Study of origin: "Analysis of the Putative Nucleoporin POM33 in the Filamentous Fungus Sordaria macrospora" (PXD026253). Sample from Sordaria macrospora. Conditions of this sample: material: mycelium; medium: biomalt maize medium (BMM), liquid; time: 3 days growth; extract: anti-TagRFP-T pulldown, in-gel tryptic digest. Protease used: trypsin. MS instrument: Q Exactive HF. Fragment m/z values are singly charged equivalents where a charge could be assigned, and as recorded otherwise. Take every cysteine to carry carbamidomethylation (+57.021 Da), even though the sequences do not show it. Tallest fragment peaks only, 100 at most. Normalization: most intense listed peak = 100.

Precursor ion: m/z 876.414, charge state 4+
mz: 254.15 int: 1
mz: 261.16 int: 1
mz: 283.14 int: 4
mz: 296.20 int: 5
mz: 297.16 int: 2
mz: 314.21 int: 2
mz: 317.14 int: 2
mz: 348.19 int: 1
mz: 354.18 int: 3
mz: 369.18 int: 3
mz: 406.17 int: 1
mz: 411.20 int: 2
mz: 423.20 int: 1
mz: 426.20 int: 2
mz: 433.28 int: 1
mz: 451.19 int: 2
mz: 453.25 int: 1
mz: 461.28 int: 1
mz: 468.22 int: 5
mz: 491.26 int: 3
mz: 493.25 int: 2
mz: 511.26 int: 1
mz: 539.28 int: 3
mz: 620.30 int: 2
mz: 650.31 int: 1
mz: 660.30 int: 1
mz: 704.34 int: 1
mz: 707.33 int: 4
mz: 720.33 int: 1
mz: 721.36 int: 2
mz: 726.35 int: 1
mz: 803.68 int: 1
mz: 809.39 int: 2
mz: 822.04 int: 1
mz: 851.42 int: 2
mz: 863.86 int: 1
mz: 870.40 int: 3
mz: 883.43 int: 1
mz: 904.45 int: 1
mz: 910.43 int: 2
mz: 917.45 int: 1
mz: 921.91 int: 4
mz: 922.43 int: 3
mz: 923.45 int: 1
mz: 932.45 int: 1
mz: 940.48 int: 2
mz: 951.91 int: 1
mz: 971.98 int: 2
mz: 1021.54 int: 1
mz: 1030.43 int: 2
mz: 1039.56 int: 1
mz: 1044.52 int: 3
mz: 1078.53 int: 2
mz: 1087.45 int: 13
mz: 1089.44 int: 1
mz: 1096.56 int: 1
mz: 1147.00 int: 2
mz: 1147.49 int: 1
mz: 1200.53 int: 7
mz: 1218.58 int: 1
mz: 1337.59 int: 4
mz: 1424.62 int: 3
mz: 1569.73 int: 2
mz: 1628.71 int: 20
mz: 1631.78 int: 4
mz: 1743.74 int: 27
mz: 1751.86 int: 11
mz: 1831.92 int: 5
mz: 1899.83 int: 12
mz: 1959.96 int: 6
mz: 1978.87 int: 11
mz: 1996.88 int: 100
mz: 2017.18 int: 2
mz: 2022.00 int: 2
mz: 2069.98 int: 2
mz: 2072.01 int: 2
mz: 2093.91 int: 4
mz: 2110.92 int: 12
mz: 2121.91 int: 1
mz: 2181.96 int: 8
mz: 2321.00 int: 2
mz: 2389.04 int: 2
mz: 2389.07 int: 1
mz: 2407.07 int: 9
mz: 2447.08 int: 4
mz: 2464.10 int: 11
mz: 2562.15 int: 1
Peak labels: int. VGP at 254.15, int. IF at 261.16, int. GPQ at 283.14, b3-18 at 296.20, int. PQA at 297.16, b3 at 314.21, int. SSAA at 317.14, int. SIF at 348.19, int. GPQA at 354.18, int. PGVN(deam) at 369.18, int. PQAN at 411.20, int. PGVN(deam)G at 426.20, a4 at 433.28, b4 at 461.28, y5 at 491.26, int. SIFY at 511.26, y6 at 620.30, y7 at 707.33, y24^3 at 822.04, b8-18 at 851.42, y16-17^2 at 863.86, y8 at 870.40, y17^2 at 921.91, b9 at 940.48, b10-18 at 1021.54, y9 at 1030.43, b10 at 1039.56, y10 at 1087.45, b11 at 1096.56, y22-17^2 at 1147.00, y11 at 1200.53, y12 at 1337.59, y13 at 1424.62, y15 at 1628.71, y16 at 1743.74, y18 at 1899.83, y19-18 at 1978.87, y19 at 1996.88, y20-17 at 2093.91, y20 at 2110.92, y21 at 2181.96, y23-18 at 2389.07, y23 at 2407.07, y24-17 at 2447.08, y24 at 2464.10
Candidate: LSIFYSSAAVGPQANPGVN(deam)GFSHLGCYSEGTTGR (0.98)
Modifications: deamidation on N19 | Bond coverage: 21 of 33 | Protein: WSC domain-containing protein (SMACR_04850, A0A8S8ZXU5) | Protein positions: 120-153 | Organism: Sordaria macrospora | Measured neutral mass: 3501.627 Da | Stretches of unproven order: L1-I3, Y5-A9, P12-Q13, G20-F21, G30-R34